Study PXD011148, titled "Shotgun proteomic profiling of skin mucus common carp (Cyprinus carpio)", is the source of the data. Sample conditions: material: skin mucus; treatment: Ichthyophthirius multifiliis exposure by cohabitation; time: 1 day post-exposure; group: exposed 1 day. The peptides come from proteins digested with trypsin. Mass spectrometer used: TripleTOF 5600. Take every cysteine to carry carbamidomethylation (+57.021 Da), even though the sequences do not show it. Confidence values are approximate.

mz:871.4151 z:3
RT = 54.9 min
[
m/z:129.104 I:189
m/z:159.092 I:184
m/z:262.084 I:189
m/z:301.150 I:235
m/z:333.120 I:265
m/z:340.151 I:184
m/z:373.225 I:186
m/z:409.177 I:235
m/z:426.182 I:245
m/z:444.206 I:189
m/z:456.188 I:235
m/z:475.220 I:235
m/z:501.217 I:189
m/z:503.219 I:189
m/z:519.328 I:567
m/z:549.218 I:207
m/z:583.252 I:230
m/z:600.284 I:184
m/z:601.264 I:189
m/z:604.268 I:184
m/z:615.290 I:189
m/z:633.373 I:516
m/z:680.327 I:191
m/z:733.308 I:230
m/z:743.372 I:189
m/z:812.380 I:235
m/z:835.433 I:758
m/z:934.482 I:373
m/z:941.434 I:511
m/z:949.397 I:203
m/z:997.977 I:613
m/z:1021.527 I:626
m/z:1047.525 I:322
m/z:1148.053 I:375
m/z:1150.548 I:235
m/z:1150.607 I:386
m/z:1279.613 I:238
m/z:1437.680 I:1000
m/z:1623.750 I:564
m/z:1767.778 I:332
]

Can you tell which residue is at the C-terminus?
Lysine, K.

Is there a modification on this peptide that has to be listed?
Yes. On the peptide: oxidation on M3.

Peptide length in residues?
Its length is 24 residues.

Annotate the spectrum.
y4+ (519.328) | y5+ +N (633.373) | y7+ +SD (835.433) | y8+ +V (934.482) | y9+ +S (1021.527) | y11+ +EE (1279.613) | y13+ +GT (1437.680) | y14+ +W (1623.750) | y14++ (812.380) | y17++ +NGS (941.434) | y18++ +I (997.977) | y19++ +V (1047.525) | y21++ +NS (1148.053) | y1-H2O+ (129.104) | b5-H2O+ (501.217) | b6-H2O+ (600.284) | b6-NH3+ (601.264) | M(+15.99)N internal (262.084) | NSV internal (301.150) | AM(+15.99)N internal (333.120) | PFK internal (373.225) | imm(W) (159.092)

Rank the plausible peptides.
VAM(+15.99)NSVINGSWGTEESVSDNPFKK
Reliability: 0.99

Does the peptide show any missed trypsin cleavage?
1 missed: after K23.

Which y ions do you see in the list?
y4, y5, y7, y8, y9, y11, y13, y14, y17, y18, y19 and y21.